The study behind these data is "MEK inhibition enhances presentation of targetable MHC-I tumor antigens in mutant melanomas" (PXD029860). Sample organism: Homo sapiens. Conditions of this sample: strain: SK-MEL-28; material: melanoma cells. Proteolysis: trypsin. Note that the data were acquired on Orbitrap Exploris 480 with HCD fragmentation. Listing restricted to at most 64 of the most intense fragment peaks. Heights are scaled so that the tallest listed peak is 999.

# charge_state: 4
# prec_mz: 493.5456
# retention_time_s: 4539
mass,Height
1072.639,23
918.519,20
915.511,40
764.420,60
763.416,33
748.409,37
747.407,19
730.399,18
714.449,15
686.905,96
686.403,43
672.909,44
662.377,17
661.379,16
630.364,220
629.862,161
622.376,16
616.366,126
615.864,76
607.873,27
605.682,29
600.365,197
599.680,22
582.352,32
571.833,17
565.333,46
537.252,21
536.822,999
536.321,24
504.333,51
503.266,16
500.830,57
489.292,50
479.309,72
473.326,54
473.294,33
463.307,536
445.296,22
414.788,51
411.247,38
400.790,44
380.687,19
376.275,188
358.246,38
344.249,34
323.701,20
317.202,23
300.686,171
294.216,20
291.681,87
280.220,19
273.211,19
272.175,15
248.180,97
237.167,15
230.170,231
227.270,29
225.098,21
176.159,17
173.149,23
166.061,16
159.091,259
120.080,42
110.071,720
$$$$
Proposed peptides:
1) [TMT6plex]-K[TMT6plex]QLEDWLHSK[TMT6plex] | firm, 99%
Monoisotopic mass: 1970.1558 Da
Precursor mass error: -1.3 ppm
Explained intensity: 73%
Backbone bonds with an ion: 9 of 9
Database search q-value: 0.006
Taxon: Homo sapiens
Neutral mass: 1970.153 Da
Marked peaks:
536.82,b(5) 2+
110.07,immonium H
463.31,y(2)
159.09,immonium W
230.17,whole tag
630.36,b(6) 2+ isotope
600.37,y(3)
376.28,y(1)
300.69,y(3) 2+
629.86,b(6) 2+
291.68,y(3)-H2O 2+
479.31,b(4) 2+
414.79,b(3) 2+
489.29,p-NH3 4+
686.40,b(7) 2+
358.25,b(2) 2+
582.35,y(3)-H2O
1072.64,b(5)
445.30,y(2)-H2O
225.10,internal-HS
294.22,b(1) 2+